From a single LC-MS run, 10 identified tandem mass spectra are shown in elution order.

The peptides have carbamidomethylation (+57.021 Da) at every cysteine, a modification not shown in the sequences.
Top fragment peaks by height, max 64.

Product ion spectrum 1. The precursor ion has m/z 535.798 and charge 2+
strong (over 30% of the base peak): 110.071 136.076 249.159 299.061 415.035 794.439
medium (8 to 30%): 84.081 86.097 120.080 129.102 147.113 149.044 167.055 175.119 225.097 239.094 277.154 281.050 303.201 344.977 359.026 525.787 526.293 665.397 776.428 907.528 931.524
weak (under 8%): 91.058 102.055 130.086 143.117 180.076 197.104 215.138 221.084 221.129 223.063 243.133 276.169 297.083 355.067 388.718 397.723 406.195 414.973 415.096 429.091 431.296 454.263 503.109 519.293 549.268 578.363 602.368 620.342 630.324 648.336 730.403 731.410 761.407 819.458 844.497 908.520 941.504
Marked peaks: 147.113 -> y1; 303.201 -> y3; 431.296 -> y4; 578.363 -> y5; 665.397 -> y6; 794.439 -> y7; 397.723 -> y7^2; 907.528 -> y8; 454.263 -> y8^2; 277.154 -> b2; 406.195 -> b3; 129.102 -> y1-H2O; 130.086 -> y1-NH3; 776.428 -> y7-H2O; 388.718 -> y7-H2O^2; 249.159 -> a2; 215.138 -> internal LE-CO; 243.133 -> internal LE; 276.169 -> internal FK; 84.081 -> imm(K-NH3); 86.097 -> imm(L/I); 102.055 -> imm(E); 120.080 -> imm(F); 136.076 -> imm(Y)
First choice: YLESFKGVK
Probability: 99%
Other possibilities: nothing close
Modified residues: none; Backbone bonds with an ion: 7 of 8

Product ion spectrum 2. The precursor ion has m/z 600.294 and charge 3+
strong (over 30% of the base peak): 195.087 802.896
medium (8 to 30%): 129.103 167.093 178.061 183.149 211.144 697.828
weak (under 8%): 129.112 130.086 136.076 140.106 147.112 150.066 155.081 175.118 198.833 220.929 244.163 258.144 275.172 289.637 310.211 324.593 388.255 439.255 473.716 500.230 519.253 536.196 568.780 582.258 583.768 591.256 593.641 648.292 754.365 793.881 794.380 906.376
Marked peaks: 175.118 -> y1; 648.292 -> y11^2; 697.828 -> y12^2; 754.365 -> y13^2; 802.896 -> y14^2; 195.087 -> b2; 519.253 -> b10^2; 583.768 -> b11^2; 793.881 -> y14-H2O^2; 794.380 -> y14-NH3^2; 167.093 -> a2; 183.149 -> internal PI-CO; 211.144 -> internal PI; 310.211 -> internal PIV; 439.255 -> internal PIVE; 129.112 -> imm(R)
First choice: GHPIVEEAGFENMRGR
Probability: 90%
Other possibilities: nothing close
Modified residues: none; Backbone bonds with an ion: 7 of 15

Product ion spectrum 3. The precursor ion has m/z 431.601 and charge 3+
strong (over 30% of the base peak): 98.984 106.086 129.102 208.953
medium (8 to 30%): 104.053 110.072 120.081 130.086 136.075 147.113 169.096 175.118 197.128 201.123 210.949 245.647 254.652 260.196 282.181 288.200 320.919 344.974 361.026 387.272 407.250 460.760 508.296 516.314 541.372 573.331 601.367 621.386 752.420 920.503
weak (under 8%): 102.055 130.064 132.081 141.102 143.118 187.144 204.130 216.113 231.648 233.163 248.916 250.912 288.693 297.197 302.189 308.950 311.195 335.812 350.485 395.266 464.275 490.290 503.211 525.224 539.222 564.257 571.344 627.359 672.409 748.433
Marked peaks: 147.113 -> y1; 260.196 -> y2; 187.144 -> y3^2; 541.372 -> y5; 672.409 -> y6; 407.250 -> b3; 204.130 -> b3^2; 508.296 -> b4; 254.652 -> b4^2; 621.386 -> b5; 311.195 -> b5^2; 752.420 -> b6; 920.503 -> b8; 460.760 -> b8^2; 129.102 -> y1-H2O; 130.086 -> y1-NH3; 490.290 -> b4-H2O; 245.647 -> b4-H2O^2; 302.189 -> b5-H2O^2; 282.181 -> internal PAI; 395.266 -> internal PAII; 104.053 -> imm(M); 110.072 -> imm(H)
First choice: RIHTLMPAIIK
Probability: 99%
Other possibilities: nothing close
Modified residues: none; Backbone bonds with an ion: 7 of 10

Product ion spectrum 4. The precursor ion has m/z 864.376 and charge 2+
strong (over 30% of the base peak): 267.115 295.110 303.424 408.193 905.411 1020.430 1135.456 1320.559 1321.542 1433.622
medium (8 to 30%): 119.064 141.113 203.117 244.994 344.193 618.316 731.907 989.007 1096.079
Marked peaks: 618.316 -> y5; 905.411 -> y8; 1020.430 -> y9; 1135.456 -> y10; 1320.559 -> y12; 1433.622 -> y13; 295.110 -> b2; 408.193 -> b3; 344.193 -> b3-CH4SO; 267.115 -> a2
First choice: M[Oxidation]FINADDGTEENVEK
Probability: 90%
Other possibilities: nothing close
Modified residues: oxidation on M1; Backbone bonds with an ion: 6 of 14

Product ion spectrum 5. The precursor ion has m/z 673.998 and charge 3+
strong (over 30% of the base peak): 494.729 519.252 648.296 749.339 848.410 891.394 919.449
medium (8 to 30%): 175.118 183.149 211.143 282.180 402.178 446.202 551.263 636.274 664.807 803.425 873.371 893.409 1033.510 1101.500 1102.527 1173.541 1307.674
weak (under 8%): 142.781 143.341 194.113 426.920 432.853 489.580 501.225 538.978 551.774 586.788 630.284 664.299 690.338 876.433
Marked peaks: 175.118 -> y1; 519.252 -> y5; 648.296 -> y6; 749.339 -> y7; 848.410 -> y8; 919.449 -> y9; 402.178 -> b3; 636.274 -> b5; 891.394 -> b8; 446.202 -> b8^2; 494.729 -> b9^2; 551.263 -> b10^2; 586.788 -> b11^2; 630.284 -> y6-H2O; 183.149 -> internal PL-CO; 211.143 -> internal PL; 282.180 -> internal APL
First choice: YTHYAPSAPLAVTEGSAER
Probability: 99%
Other possibilities: nothing close
Modified residues: none; Backbone bonds with an ion: 10 of 18

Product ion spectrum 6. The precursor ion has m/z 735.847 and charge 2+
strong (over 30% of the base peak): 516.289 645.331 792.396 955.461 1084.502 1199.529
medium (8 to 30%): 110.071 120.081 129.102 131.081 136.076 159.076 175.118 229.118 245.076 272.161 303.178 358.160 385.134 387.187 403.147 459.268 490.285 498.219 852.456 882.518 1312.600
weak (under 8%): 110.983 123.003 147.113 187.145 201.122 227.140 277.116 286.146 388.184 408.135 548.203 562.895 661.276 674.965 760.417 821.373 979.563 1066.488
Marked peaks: 175.118 -> y1; 303.178 -> y2; 459.268 -> y4; 516.289 -> y5; 645.331 -> y6; 792.396 -> y7; 955.461 -> y8; 1084.502 -> y9; 1199.529 -> y10; 1312.600 -> y11; 159.076 -> b2; 272.161 -> b3; 387.187 -> b4; 286.146 -> y2-NH3; 388.184 -> y7-NH3^2; 1066.488 -> y9-H2O; 498.219 -> b5-H2O; 661.276 -> b6-H2O; 131.081 -> a2; 201.122 -> internal ID-CO; 229.118 -> internal ID; 245.076 -> internal DE; 277.116 -> internal FE; 358.160 -> internal IDE; 120.081 -> imm(F); 136.076 -> imm(Y)
First choice: SAIDEYFEGGVQR
Probability: 99%
Other possibilities: nothing close
Modified residues: none; Backbone bonds with an ion: 10 of 12

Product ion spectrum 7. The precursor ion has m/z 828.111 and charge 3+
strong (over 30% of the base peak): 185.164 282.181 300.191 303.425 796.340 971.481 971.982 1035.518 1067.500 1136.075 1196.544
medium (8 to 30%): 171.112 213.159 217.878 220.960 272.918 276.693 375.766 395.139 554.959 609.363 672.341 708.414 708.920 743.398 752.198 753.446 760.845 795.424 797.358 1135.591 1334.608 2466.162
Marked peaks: 796.340 -> y8; 1067.500 -> y11; 1196.544 -> y12; 971.481 -> y19^2; 1035.518 -> y20^2; 1135.591 -> y22^2; 213.159 -> b2; 300.191 -> b3; 753.446 -> b7; 708.414 -> b13^2; 282.181 -> b3-H2O; 185.164 -> a2; 609.363 -> internal PDLVLA; 708.920 -> b13^2 iso1; 971.982 -> y19^2 iso1
First choice: VISLKPDLVLAHESAISSSADAMK
Probability: 90%
Other possibilities: nothing close
Modified residues: none; Backbone bonds with an ion: 8 of 23

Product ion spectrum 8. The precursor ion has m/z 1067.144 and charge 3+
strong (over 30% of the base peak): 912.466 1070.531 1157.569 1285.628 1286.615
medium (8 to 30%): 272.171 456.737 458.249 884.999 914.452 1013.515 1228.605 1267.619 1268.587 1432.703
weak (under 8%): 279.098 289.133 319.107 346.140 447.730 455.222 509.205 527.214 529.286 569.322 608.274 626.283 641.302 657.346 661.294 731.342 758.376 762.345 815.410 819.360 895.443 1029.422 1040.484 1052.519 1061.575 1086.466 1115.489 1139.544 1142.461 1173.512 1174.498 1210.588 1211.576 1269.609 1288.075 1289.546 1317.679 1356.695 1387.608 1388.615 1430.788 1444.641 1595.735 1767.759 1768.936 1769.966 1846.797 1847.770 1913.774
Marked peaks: 272.171 -> y2; 458.249 -> y3; 529.286 -> y4; 657.346 -> y5; 815.410 -> y7; 912.466 -> y8; 456.737 -> y8^2; 1013.515 -> y9; 1070.531 -> y10; 1157.569 -> y11; 1228.605 -> y12; 1285.628 -> y13; 1432.703 -> y14; 1595.735 -> y15; 279.098 -> b2; 527.214 -> b4; 626.283 -> b5; 1029.422 -> b8; 1086.466 -> b9; 1387.608 -> b12; 1444.641 -> b13; 1767.759 -> b15; 895.443 -> y8-NH3; 447.730 -> y8-H2O^2; 1052.519 -> y10-H2O; 1139.544 -> y11-H2O; 1210.588 -> y12-H2O; 1211.576 -> y12-NH3; 1267.619 -> y13-H2O; 1268.587 -> y13-NH3; 509.205 -> b4-H2O; 608.274 -> b5-H2O; 289.133 -> internal CK; 319.107 -> internal TGC; 455.222 -> internal PGTQA; 641.302 -> internal PGTQAW
First choice: YDFTVCKDGSITGCYFGASGTPGTQAWPR
Probability: 99%
Other possibilities: nothing close
Modified residues: only the fixed ones; Backbone bonds with an ion: 20 of 28

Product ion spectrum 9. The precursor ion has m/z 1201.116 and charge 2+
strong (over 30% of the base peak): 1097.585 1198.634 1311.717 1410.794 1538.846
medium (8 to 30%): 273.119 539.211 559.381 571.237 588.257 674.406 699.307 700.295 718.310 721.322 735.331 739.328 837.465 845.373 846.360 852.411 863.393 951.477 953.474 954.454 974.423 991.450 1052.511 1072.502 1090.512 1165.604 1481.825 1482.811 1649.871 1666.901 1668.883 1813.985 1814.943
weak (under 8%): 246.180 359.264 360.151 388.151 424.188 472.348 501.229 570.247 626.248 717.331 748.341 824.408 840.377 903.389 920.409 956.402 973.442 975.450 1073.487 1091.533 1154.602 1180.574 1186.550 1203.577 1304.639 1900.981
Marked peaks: 246.180 -> y2; 359.264 -> y3; 472.348 -> y4; 559.381 -> y5; 674.406 -> y6; 837.465 -> y7; 1097.585 -> y9; 1198.634 -> y10; 1311.717 -> y11; 1410.794 -> y12; 1481.825 -> y13; 1538.846 -> y14; 1666.901 -> y15; 1813.985 -> y16; 1900.981 -> y17; 501.229 -> b5; 588.257 -> b6; 735.331 -> b7; 863.393 -> b8; 920.409 -> b9; 991.450 -> b10; 1090.512 -> b11; 1304.639 -> b13; 1649.871 -> y15-NH3; 570.247 -> b6-H2O; 571.237 -> b6-NH3; 718.310 -> b7-NH3; 845.373 -> b8-H2O; 846.360 -> b8-NH3; 903.389 -> b9-NH3; 973.442 -> b10-H2O; 974.423 -> b10-NH3; 1072.502 -> b11-H2O; 1073.487 -> b11-NH3; 273.119 -> internal TGN; 360.151 -> internal TGNS; 424.188 -> internal PYY; 539.211 -> internal PYYD; 626.248 -> internal PYYDS; 739.328 -> internal PYYDSL
First choice: LDTGNSFQGAVITPYYDSLLVK
Probability: 99%
Other possibilities: nothing close
Modified residues: none; Backbone bonds with an ion: 15 of 21

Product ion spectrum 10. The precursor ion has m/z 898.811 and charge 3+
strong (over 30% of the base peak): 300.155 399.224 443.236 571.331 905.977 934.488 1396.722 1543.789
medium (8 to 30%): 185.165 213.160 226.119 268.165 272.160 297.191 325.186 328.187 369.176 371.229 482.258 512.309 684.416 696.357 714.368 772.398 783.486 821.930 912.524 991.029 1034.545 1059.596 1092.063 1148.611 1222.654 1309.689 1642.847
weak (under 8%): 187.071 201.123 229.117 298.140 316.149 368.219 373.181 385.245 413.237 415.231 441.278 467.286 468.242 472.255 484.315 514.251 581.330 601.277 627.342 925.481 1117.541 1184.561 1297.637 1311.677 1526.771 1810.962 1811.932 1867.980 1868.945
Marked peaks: 443.236 -> y4; 571.331 -> y5; 684.416 -> y6; 783.486 -> y7; 912.524 -> y8; 1059.596 -> y9; 1222.654 -> y10; 1309.689 -> y11; 1396.722 -> y12; 1543.789 -> y13; 772.398 -> y13^2; 1642.847 -> y14; 821.930 -> y14^2; 1810.962 -> y16; 905.977 -> y16^2; 1867.980 -> y17; 934.488 -> y17^2; 991.029 -> y18^2; 1034.545 -> y19^2; 1092.063 -> y20^2; 1148.611 -> y21^2; 187.071 -> b2; 300.155 -> b3; 399.224 -> b4; 512.309 -> b5; 627.342 -> b6; 714.368 -> b7; 1526.771 -> y13-NH3; 925.481 -> y17-H2O^2; 696.357 -> b7-H2O; 272.160 -> a3; 371.229 -> a4; 484.315 -> a5; 185.165 -> internal IV-CO; 201.123 -> internal SI; 213.160 -> internal IV; 226.119 -> internal GPA; 229.117 -> internal DI; 268.165 -> internal IGP; 298.140 -> internal LDS-H2O; 316.149 -> internal LDS; 325.186 -> internal GPAV; 328.187 -> internal DIV; 415.231 -> internal PAVF
First choice: ADIVLDSIGPAVFSSYFEVLKPNGR
Probability: 99%
Other possibilities: nothing close
Modified residues: none; Backbone bonds with an ion: 19 of 24

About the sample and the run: The sample was prepared from Bacillus atrophaeus ATCC 9372. Sample conditions: strain: ATCC 9372; material: spores; extract: SDS-PAGE single band, trypsin digest. The protease used was trypsin. Analysis was carried out on Q Exactive HF.